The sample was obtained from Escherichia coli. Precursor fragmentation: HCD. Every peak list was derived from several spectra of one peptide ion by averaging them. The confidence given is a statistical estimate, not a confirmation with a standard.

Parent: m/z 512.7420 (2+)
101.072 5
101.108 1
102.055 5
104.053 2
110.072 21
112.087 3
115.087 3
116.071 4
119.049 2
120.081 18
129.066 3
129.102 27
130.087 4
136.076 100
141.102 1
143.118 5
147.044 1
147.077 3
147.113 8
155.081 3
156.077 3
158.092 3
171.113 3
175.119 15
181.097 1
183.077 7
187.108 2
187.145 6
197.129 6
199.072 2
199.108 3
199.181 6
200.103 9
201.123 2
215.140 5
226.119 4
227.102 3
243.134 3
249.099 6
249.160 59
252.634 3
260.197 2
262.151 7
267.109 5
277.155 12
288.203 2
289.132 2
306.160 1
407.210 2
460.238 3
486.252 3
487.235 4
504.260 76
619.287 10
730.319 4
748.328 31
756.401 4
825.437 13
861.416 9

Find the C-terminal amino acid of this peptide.
Arginine (R).

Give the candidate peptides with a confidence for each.
- YLEDPTMR, confident, 99%

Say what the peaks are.
y1 (175.12) | y2 (306.16) | y3 (407.21) | y4 (504.26) | y4 2+ (252.63) | y5 (619.29) | y6 (748.33) | y7 (861.42) | b2 (277.16) | y1-NH3 (158.09) | y2-NH3 (289.13) | y4-H2O (486.25) | y4-NH3 (487.24) | y6-H2O (730.32) | a2 (249.16) | int PT-CO (171.11) | int PT-H2O (181.10) | int PT (199.11) | int LE-CO (215.14) | int LE (243.13) | E immonium (102.06) | M immonium (104.05) | R-NH3 immonium (112.09) | Y immonium (136.08)

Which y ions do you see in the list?
y1, y2, y3, y4, y5, y6 and y7.